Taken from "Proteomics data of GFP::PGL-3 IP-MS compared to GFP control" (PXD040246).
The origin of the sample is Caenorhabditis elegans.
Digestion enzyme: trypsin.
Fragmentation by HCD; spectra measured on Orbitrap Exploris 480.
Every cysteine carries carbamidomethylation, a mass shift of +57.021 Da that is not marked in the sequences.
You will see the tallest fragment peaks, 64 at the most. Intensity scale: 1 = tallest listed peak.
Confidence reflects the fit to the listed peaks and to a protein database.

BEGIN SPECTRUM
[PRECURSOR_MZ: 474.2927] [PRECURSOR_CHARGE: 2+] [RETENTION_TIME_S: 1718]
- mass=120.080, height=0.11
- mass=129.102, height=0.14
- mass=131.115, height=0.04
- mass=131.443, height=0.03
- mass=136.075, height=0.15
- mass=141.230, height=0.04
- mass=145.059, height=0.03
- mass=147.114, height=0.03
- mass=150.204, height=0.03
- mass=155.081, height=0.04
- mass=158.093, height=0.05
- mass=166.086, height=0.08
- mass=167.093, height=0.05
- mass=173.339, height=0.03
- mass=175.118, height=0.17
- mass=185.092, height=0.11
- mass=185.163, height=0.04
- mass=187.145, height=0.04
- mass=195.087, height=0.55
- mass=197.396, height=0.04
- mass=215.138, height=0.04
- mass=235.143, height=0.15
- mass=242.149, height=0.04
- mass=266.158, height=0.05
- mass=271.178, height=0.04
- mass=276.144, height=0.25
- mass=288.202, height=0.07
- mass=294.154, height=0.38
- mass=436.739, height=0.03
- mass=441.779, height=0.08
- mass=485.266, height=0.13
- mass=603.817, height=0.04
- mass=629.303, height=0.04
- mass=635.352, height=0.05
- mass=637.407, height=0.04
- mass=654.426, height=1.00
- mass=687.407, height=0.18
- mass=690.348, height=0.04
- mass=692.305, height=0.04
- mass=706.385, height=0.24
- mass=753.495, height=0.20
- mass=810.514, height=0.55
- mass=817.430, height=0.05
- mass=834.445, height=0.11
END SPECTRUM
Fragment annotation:
- 158.093: y1-NH3+
- 167.093: a2+
- 175.118: y1+
- 195.087: b2+
- 266.158: a3+
- 271.178: y2-NH3+
- 276.144: b3-H2O+
- 288.202: y2+
- 294.154: b3+
- 637.407: y6-NH3+
- 654.426: y6+
- 753.495: y7+
- 810.514: y8+
Likeliest peptide: HGVPLGVIR [confident]
Mods: none
Matched intensity: 60%
Bonds covered: 5 of 8
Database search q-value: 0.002
Taxon: Caenorhabditis elegans